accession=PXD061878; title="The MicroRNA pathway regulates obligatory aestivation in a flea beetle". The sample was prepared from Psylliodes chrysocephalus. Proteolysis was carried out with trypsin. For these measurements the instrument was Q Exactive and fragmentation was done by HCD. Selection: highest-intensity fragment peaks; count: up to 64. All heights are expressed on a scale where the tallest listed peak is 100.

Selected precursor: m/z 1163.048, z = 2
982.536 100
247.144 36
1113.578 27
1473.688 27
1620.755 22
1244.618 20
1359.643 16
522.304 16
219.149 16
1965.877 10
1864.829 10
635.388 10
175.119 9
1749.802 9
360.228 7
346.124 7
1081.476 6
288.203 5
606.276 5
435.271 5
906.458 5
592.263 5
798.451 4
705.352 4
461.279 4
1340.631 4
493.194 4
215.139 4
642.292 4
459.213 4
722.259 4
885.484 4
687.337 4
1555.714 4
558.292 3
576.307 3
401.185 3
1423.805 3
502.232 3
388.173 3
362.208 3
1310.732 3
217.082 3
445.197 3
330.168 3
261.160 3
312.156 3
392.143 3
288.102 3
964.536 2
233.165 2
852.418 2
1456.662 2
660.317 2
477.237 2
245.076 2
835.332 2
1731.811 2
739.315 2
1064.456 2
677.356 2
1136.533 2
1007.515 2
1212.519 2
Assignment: VFITDEFNDMMPSYLSFIR
Estimated probability: 99%
Modifications: none
Chemical formula: C107H157N23O31S2
Calculated monoisotopic mass: 2324.0857 Da
Organism: Psylliodes chrysocephalus
Observed mass: 2324.081 Da
Labelled peaks: 175.119 is y1 | 215.139 is internal IT | 217.082 is internal TD | 219.149 is a2 | 233.165 is internal FI-CO | 245.076 is internal DE | 247.144 is b2 | 261.160 is internal FI | 288.203 is y2 | 312.156 is internal ITD-H2O | 330.168 is internal ITD | 346.124 is internal TDE | 360.228 is b3 | 362.208 is internal FIT | 392.143 is internal DEF | 435.271 is y3 | 461.279 is b4 | 477.237 is internal FITD | 493.194 is internal TDEF | 522.304 is y4 | 558.292 is b5-H2O | 576.307 is b5 | 635.388 is y5 | 677.356 is a6 | 687.337 is b6-H2O | 705.352 is b6 | 798.451 is y6 | 852.418 is b7 | 885.484 is y7 | 982.536 is y8 | 1064.456 is b9-NH3 | 1081.476 is b9 | 1113.578 is y9 | 1212.519 is b10 | 1244.618 is y10 | 1359.643 is y11 | 1456.662 is y12-NH3 | 1473.688 is y12 | 1620.755 is y13 | 1749.802 is y14 | 1864.829 is y15 | 1965.877 is y16